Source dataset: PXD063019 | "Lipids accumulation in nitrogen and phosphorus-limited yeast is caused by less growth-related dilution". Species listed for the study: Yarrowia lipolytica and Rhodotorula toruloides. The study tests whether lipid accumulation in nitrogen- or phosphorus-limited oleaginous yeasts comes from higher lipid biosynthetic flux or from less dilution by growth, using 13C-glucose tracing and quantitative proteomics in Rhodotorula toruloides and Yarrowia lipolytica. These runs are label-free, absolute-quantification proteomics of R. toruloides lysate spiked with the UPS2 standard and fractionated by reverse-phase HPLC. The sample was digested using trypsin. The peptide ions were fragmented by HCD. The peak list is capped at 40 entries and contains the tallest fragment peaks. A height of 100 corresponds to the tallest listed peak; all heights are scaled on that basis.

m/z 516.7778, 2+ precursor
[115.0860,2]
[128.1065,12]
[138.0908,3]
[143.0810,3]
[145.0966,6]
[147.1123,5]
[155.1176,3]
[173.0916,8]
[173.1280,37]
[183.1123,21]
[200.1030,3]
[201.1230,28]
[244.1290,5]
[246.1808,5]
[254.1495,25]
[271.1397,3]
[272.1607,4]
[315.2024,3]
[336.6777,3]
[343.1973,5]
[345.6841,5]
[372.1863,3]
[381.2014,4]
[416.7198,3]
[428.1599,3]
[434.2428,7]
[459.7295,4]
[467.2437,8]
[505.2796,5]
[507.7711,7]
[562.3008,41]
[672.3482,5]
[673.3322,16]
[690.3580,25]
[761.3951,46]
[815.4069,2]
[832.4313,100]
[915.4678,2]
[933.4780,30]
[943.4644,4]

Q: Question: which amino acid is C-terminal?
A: Lysine (K)

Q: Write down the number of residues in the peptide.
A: 11 residues long.

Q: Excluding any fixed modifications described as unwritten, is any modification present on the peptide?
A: No modification to report.

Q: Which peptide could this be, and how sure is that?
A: {"VTAAQGAGMVK": "secure, 99%"}

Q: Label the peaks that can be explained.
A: 115.09 internal AA-CO | 143.08 internal AA | 145.10 internal TA-CO | 147.11 y1 | 173.09 internal TA | 173.13 a2 | 183.11 b2-H2O | 200.10 internal AQ | 201.12 b2 | 244.13 internal TAA | 246.18 y2 | 254.15 b3-H2O | 271.14 internal AAQ | 272.16 b3 | 315.20 a4 | 343.20 b4 | 345.68 y7^2 | 372.19 internal TAAQ | 381.20 y8^2 | 416.72 y9^2 | 434.24 y4 | 467.24 y10^2 | 505.28 y5 | 507.77 precursor-H2O^2 | 562.30 y6 | 673.33 y7-NH3 | 690.36 y7 | 761.40 y8 | 815.41 y9-NH3 | 832.43 y9 | 915.47 y10-H2O | 933.48 y10

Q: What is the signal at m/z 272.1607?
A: The identity of the m/z 272.1607 peak is b3: the first 3 residues (VTA), charge 1+.